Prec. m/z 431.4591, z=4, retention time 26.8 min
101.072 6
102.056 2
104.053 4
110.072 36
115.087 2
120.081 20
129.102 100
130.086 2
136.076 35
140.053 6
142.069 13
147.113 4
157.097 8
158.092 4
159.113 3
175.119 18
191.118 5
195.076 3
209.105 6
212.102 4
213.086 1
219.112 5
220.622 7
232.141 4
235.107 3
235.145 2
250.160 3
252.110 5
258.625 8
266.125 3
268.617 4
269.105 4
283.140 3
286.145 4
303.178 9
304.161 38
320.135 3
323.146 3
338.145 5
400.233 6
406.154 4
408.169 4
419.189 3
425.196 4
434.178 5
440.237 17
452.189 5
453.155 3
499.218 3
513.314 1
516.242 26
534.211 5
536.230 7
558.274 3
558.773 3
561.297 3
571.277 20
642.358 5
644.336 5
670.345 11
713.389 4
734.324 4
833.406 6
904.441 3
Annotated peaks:
- 175.119: y1 +R
- 232.141: y2 +G
- 303.178: y3 +A
- 440.237: y4 +H
- 220.622: y4 2+
- 571.277: y5 +M
- 670.345: y6 +V
- 833.406: y7 +Y
- 904.441: y8 +A
- 558.274: y10 2+ +PN
- 157.097: b2 +GV
- 158.092: y1-NH3
- 129.102: a2
- 209.105: AH internal
- 212.102: NP internal
- 235.107: AY internal
- 252.110: HN internal
- 266.125: HAG internal
- 269.105: MH internal
- 283.140: PNA internal
- 320.135: EAH-H2O internal
- 323.146: AHN internal
- 338.145: EAH internal
- 452.189: EAHN internal
- 102.056: Imm-E
- 104.053: Imm-M
- 110.072: Imm-H
- 136.076: Imm-Y
- 558.773: y10 2+ M+1
Suggested sequence: GVEAHNPNAYVMHAGR, probability 99%
Precursor error: +1.0 ppm | Intensity explained: 61% | Cleavages seen: 10 of 15 | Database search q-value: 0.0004 | Protein: Tripeptidyl-peptidase 2 (TppII, Q9V6K1) | Residues: 868-883 | Measured neutral mass: 1721.807 Da

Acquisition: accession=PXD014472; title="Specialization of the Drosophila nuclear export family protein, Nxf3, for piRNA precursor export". In terms of species, the sample is from Drosophila melanogaster. Recorded for this sample: strain: w1118; material: ovary; genotype: wild type (control); time: 3-5 days old; treatment: Nxf3 immunoprecipitation; extract: anti-Nxf3 immunoprecipitate, on-bead trypsin digest. Protease: trypsin. Instrument and fragmentation method: Q Exactive HF, HCD.